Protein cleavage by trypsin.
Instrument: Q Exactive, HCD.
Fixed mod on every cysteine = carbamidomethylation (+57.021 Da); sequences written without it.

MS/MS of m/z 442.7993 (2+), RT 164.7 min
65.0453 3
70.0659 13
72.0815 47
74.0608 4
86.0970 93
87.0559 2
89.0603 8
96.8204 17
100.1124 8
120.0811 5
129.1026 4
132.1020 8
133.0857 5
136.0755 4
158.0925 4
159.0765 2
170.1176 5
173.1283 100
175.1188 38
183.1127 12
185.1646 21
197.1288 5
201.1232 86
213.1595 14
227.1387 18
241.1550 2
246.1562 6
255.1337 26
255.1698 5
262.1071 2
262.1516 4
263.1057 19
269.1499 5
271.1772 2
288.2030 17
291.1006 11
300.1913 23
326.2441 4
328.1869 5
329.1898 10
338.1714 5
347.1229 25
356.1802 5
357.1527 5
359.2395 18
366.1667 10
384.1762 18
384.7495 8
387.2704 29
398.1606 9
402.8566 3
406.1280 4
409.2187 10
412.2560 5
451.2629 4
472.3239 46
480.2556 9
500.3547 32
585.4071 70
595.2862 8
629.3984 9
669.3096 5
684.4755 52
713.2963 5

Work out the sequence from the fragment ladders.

Taking the precursor at m/z 442.7993 with its charge of 2+, we get a neutral mass of 883.584 Da.

y series | from C-terminus | start H2O + H+ (19.018):
y1 175.1188: +156.1010 = R
y2 288.2030: +113.0842 = L/I
y3 359.2395: +71.0365 = A
y4 472.3239: +113.0844 = L/I
y5 585.4071: +113.0832 = L/I
y6 684.4755: +99.0684 = V
Going from the last y ion to the whole peptide (MH+): 200.12 = perhaps L/I + S, or T + V (order unknown)

b ions, from the N-terminus, starting at a proton (1.007):
b2 201.1232: +200.1159 = perhaps L/I + S, or T + V (order unknown)
b3 300.1913: +99.0681 = V

What the steps support is <200.1159>VLLALR; they leave the rest open. I and L are not distinguished.

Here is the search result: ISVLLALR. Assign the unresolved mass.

The gap of 200.1159 is IS, calculated 200.116.
Whole peptide: calculated 883.585 Da, measured 883.584.

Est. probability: 99%
Fragment ions: 175.1188 [y(1)]; 288.2030 [y(2)]; 359.2395 [y(3)]; 472.3239 [y(4)]; 585.4071 [y(5)]; 684.4755 [y(6)]; 201.1232 [b(2)]; 300.1913 [b(3)]; 158.0925 [y(1)-NH3]; 271.1772 [y(2)-NH3]; 183.1127 [b(2)-H2O]; 173.1283 [a(2)]; 185.1646 [VL-CO internal]; 213.1595 [VL internal]; 326.2441 [VLL internal]; 72.0815 [imm V]; 86.0970 [imm L/I]